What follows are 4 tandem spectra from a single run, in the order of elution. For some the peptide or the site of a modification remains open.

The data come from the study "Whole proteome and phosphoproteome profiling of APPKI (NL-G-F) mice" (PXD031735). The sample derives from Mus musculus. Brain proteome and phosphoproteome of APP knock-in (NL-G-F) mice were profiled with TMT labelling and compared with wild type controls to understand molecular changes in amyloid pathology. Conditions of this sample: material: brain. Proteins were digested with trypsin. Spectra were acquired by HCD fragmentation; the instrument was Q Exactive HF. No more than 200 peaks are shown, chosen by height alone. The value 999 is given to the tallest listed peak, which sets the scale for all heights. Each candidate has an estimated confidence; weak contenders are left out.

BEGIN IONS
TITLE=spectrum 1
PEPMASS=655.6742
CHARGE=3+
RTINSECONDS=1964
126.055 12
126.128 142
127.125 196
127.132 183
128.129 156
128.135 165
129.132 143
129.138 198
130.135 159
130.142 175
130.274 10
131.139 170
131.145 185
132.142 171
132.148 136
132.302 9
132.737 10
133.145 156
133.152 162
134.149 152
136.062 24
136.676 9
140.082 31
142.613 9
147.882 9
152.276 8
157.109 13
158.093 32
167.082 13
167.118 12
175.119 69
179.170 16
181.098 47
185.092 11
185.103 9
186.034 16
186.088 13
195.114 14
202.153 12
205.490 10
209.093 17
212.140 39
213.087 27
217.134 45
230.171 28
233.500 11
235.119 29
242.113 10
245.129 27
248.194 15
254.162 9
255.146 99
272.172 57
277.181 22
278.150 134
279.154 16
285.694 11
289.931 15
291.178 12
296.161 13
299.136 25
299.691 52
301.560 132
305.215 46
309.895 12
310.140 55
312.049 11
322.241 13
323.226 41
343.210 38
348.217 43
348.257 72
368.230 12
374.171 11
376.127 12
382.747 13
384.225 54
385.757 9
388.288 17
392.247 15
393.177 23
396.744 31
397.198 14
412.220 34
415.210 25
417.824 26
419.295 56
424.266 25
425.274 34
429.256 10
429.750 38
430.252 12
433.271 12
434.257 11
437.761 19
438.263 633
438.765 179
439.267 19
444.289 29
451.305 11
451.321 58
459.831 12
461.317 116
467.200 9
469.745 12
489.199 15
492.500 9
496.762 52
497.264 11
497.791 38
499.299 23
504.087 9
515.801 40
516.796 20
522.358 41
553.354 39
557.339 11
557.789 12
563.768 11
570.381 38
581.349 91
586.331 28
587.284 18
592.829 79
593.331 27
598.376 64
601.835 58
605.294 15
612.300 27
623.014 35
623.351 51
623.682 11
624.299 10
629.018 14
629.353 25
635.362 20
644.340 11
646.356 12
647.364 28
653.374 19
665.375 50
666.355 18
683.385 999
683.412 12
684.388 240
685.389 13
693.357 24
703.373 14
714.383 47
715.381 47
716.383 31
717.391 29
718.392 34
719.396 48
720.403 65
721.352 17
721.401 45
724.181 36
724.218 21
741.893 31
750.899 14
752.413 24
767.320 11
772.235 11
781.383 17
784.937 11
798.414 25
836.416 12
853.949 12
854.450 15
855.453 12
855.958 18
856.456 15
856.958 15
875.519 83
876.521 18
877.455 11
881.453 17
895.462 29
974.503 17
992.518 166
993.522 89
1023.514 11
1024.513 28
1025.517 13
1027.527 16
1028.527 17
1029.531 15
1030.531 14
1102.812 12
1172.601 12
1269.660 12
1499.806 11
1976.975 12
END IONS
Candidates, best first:
  [+304.2071]-RHPPT[+79.9663]PPDPSGGLPR (prob. 99%)
Ion assignments: 126.128 -> tag reporter | 127.125 -> tag reporter | 127.132 -> tag reporter | 128.129 -> tag reporter | 128.135 -> tag reporter | 129.132 -> tag reporter | 129.138 -> tag reporter | 130.135 -> tag reporter | 130.142 -> tag reporter | 131.139 -> tag reporter | 131.145 -> tag reporter | 132.142 -> tag reporter | 132.148 -> tag reporter | 133.145 -> tag reporter | 133.152 -> tag reporter | 134.149 -> tag reporter | 157.109 -> y1-H2O | 158.093 -> y1-NH3 | 167.082 -> internal-PS-H2O | 167.118 -> internal-PP-CO | 175.119 -> y1 | 185.092 -> internal-PS | 195.114 -> internal-PP | 213.087 -> internal-PD | 235.119 -> internal-HP | 242.113 -> internal-PSG | 254.162 -> y2-H2O | 255.146 -> y2-NH3 | 272.172 -> y2 | 291.178 -> b2-NH3^2+ | 299.136 -> internal-PSGG | 299.691 -> b2^2+ | 305.215 -> intact tag | 310.140 -> internal-PPD | 348.217 -> b3^2+ | 368.230 -> y3-NH3 | 376.127 -> internal-PPT[+79.9663] | 396.744 -> b4^2+ | 412.220 -> internal-PSGGL | 424.266 -> y4-H2O | 438.263 -> b5-H3PO4^2+ | 438.765 -> b5-H3PO4^2+ isotope | 439.267 -> b5-H3PO4^2+ 2nd isotope | 461.317 -> b1 | 496.762 -> y10^2+ | 497.264 -> y10^2+ isotope | 499.299 -> y5 | 570.381 -> a2 | 581.349 -> b2-NH3 | 586.331 -> y6 | 592.829 -> b8-H3PO4^2+ | 593.331 -> b8-H3PO4^2+ isotope | 598.376 -> b2 | 623.014 -> parent-H3PO4^3+ | 623.351 -> parent-H3PO4^3+ isotope | 623.682 -> parent-H3PO4^3+ 2nd isotope | 665.375 -> y7-H2O | 666.355 -> y7-NH3 | 683.385 -> y7 | 684.388 -> y7 isotope | 685.389 -> y7 2nd isotope | 741.893 -> b12-H3PO4^2+ | 781.383 -> y8-NH3 | 798.414 -> y8 | 875.519 -> b5-H3PO4 | 876.521 -> b5-H3PO4 isotope | 877.455 -> y9-H2O | 895.462 -> y9 | 974.503 -> y10-H2O | 992.518 -> y10 | 993.522 -> y10 isotope | 1172.601 -> y12-H3PO4 | 1269.660 -> y13-H3PO4

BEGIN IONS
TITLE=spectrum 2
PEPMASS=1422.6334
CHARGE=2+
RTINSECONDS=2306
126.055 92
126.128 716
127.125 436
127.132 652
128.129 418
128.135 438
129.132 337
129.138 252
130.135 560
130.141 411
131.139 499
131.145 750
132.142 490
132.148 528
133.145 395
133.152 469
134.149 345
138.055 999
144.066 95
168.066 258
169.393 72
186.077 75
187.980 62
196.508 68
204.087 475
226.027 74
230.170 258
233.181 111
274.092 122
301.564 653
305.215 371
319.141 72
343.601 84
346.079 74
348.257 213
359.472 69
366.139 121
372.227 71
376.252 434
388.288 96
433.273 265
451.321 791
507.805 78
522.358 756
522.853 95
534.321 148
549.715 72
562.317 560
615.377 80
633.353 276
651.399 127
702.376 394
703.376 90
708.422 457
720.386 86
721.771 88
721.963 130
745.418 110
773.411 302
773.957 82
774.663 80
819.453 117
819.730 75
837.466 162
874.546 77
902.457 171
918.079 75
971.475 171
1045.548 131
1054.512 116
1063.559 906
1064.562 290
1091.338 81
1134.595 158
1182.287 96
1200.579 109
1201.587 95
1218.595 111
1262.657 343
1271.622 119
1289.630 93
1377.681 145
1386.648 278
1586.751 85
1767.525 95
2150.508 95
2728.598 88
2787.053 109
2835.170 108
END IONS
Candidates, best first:
  [+304.2071]-AGEAS[+79.9663]AES[+79.9663]TGAADGAAPEEGEAK[+304.2071] (prob. 50%)
  [+304.2071]-AGEAS[+79.9663]AEST[+79.9663]GAADGAAPEEGEAK[+304.2071] (prob. 25%)
  [+304.2071]-AGEASAES[+79.9663]T[+79.9663]GAADGAAPEEGEAK[+304.2071] (prob. 20%)
Too few site-determining ions to place the modification firmly.
Ion assignments, assuming the first: 126.128 -> tag reporter | 127.125 -> tag reporter | 127.132 -> tag reporter | 128.129 -> tag reporter | 128.135 -> tag reporter | 129.132 -> tag reporter | 129.138 -> tag reporter | 130.135 -> tag reporter | 130.141 -> tag reporter | 131.139 -> tag reporter | 131.145 -> tag reporter | 132.142 -> tag reporter | 132.148 -> tag reporter | 133.145 -> tag reporter | 133.152 -> tag reporter | 134.149 -> tag reporter | 305.215 -> intact tag | 348.257 -> a1 | 376.252 -> b1 | 433.273 -> b2 | 451.321 -> y1 | 522.358 -> y2 | 534.321 -> a3 | 562.317 -> b3 | 633.353 -> b4 | 651.399 -> y3 | 702.376 -> b5-H3PO4 | 703.376 -> b5-H3PO4 isotope | 708.422 -> y4 | 773.411 -> b6-H3PO4 | 819.453 -> y5-H2O | 837.466 -> y5 | 902.457 -> b7-H3PO4 | 1045.548 -> y7-H2O | 1063.559 -> y7 | 1064.562 -> y7 isotope | 1134.595 -> y8 | 1262.657 -> y10 | 1377.681 -> y11

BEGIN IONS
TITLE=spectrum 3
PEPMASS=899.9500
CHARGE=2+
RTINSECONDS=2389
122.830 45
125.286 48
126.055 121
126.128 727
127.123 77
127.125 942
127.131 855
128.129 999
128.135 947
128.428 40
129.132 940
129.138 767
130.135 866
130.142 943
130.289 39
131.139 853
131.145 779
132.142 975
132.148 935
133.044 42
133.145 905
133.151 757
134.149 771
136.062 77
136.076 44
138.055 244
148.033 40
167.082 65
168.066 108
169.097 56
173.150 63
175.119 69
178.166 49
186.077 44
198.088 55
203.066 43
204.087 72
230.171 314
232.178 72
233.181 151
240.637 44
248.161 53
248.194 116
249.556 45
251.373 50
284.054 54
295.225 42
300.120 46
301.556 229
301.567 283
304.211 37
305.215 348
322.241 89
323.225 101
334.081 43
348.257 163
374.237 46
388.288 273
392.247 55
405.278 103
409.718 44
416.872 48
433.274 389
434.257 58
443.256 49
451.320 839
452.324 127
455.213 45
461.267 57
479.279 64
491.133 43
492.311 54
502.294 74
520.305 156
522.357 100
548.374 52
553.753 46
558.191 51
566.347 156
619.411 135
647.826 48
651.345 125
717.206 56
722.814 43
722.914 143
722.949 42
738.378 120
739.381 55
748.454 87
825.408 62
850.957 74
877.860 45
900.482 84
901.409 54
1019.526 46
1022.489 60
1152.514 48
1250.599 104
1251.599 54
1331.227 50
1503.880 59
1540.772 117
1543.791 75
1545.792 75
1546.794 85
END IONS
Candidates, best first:
  [+304.2071]-QSMSSQS[+79.9663]LDK[+304.2071] (prob. 98%)
Ion assignments: 126.128 -> tag reporter | 127.123 -> tag reporter | 127.125 -> tag reporter | 127.131 -> tag reporter | 128.129 -> tag reporter | 128.135 -> tag reporter | 129.132 -> tag reporter | 129.138 -> tag reporter | 130.135 -> tag reporter | 130.142 -> tag reporter | 131.139 -> tag reporter | 131.145 -> tag reporter | 132.142 -> tag reporter | 132.148 -> tag reporter | 133.145 -> tag reporter | 133.151 -> tag reporter | 134.149 -> tag reporter | 305.215 -> intact tag | 405.278 -> a1 | 433.274 -> b1 | 451.320 -> y1 | 452.324 -> y1 isotope | 492.311 -> a2 | 502.294 -> b2-H2O | 520.305 -> b2 | 566.347 -> y2 | 651.345 -> b3 | 738.378 -> b4 | 739.381 -> b4 isotope | 748.454 -> y4-H3PO4 | 825.408 -> b5 | 850.957 -> parent-H3PO4^2+ | 1022.489 -> b7-H3PO4 | 1250.599 -> b9-H3PO4 | 1251.599 -> b9-H3PO4 isotope

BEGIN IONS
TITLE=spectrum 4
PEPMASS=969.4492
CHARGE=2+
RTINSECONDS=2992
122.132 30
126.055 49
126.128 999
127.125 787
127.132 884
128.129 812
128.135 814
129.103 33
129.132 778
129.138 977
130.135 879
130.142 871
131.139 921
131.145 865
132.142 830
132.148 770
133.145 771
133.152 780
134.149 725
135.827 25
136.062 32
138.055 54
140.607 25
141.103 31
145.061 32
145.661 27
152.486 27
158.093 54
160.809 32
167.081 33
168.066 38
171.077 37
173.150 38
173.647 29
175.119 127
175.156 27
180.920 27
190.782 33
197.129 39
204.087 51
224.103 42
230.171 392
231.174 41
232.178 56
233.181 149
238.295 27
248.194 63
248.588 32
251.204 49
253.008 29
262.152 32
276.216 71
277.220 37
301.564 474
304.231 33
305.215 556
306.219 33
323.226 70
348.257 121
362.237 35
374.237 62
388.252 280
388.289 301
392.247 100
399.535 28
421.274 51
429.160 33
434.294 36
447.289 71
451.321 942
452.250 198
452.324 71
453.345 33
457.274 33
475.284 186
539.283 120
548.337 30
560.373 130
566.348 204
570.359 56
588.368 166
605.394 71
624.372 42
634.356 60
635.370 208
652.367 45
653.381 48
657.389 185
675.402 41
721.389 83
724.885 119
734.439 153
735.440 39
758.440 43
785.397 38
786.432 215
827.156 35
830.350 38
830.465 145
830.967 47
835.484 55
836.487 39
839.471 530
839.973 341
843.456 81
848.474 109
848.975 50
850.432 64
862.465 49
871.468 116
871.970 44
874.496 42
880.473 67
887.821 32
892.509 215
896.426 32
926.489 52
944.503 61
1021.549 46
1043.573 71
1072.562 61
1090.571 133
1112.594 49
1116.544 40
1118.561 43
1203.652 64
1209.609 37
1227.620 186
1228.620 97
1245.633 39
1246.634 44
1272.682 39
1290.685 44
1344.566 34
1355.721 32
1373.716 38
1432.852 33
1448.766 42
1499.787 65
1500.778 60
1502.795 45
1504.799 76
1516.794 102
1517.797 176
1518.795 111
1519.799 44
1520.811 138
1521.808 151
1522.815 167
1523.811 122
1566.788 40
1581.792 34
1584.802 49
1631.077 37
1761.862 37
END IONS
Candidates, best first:
  [+304.2071]-M[+15.9949]SIS[+79.9663]EGTVS[+79.9663]DK[+304.2071] (prob. 80%)
  [+304.2071]-M[+15.9949]SIS[+79.9663]EGT[+79.9663]VSDK[+304.2071] (prob. 20%)
Too few site-determining ions to place the modification firmly.
Ion assignments, assuming the first: 126.128 -> tag reporter | 127.125 -> tag reporter | 127.132 -> tag reporter | 128.129 -> tag reporter | 128.135 -> tag reporter | 129.132 -> tag reporter | 129.138 -> tag reporter | 130.135 -> tag reporter | 130.142 -> tag reporter | 131.139 -> tag reporter | 131.145 -> tag reporter | 132.142 -> tag reporter | 132.148 -> tag reporter | 133.145 -> tag reporter | 133.152 -> tag reporter | 134.149 -> tag reporter | 305.215 -> intact tag | 306.219 -> intact tag isotope | 434.294 -> y1-NH3 | 451.321 -> y1 | 452.250 -> b1 | 452.324 -> y1 isotope | 475.284 -> b2-CH4SO | 539.283 -> b2 | 548.337 -> y2-H2O | 566.348 -> y2 | 588.368 -> b3-CH4SO | 624.372 -> a3 | 634.356 -> b3-H2O | 635.370 -> y3-H3PO4 | 652.367 -> b3 | 721.389 -> b4-H3PO4 | 734.439 -> y4-H3PO4 | 735.440 -> y4-H3PO4 isotope | 835.484 -> y5-H3PO4 | 836.487 -> y5-H3PO4 isotope | 850.432 -> b5-H3PO4 | 892.509 -> y6-H3PO4 | 1021.549 -> y7-H3PO4